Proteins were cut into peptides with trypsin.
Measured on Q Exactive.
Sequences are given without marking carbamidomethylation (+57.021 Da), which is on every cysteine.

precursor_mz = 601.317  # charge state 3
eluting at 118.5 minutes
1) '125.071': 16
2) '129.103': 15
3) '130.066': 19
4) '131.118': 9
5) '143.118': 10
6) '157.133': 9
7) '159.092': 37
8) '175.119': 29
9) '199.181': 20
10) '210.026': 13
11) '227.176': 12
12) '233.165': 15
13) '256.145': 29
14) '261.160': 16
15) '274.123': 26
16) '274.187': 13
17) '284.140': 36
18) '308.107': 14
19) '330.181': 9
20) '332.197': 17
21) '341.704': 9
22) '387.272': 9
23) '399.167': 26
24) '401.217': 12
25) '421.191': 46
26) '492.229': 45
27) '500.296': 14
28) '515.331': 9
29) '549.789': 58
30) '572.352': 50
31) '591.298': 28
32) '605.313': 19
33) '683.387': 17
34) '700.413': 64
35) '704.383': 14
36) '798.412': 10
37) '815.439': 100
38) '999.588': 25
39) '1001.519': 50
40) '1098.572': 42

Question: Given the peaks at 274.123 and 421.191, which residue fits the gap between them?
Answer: The residue mass of phenylalanine (F) is 147.068, which matches the gap of 147.068.

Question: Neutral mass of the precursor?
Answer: It comes to 1800.929 Da, via (m/z − 1.00728) × 3.

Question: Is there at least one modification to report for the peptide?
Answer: No modifications to list.

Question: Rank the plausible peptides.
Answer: ICFLAVPWDQGQIVR, confident

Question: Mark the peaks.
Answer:
y1 +R 175.12
y2 +V 274.19
y3 +I 387.27
y4 +Q 515.33
y5 +G 572.35
y6 +Q 700.41
y7 +D 815.44
y8 +W 1001.52
y9 +P 1098.57
y9++ 549.79
b2 +IC 274.12
b3 +F 421.19
b5 +LA 605.31
b6 +V 704.38
y6-NH3 683.39
y7-NH3 798.41
FL-CO internal 233.17
PW-CO internal 256.15
FL internal 261.16
PW internal 284.14
CF internal 308.11
FLA internal 332.20
PWD internal 399.17
CFLA internal 492.23
Imm-W 159.09

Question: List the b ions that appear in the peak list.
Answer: b2, b3, b5 and b6.

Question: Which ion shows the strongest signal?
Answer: That peak, m/z 815.439, is y7: the last 7 residues (DQGQIVR), charge 1+.

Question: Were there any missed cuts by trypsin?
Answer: None were missed.

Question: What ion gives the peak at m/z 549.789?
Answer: The ion y9++ accounts for m/z 549.789: the last 9 residues (PWDQGQIVR), charge 2+.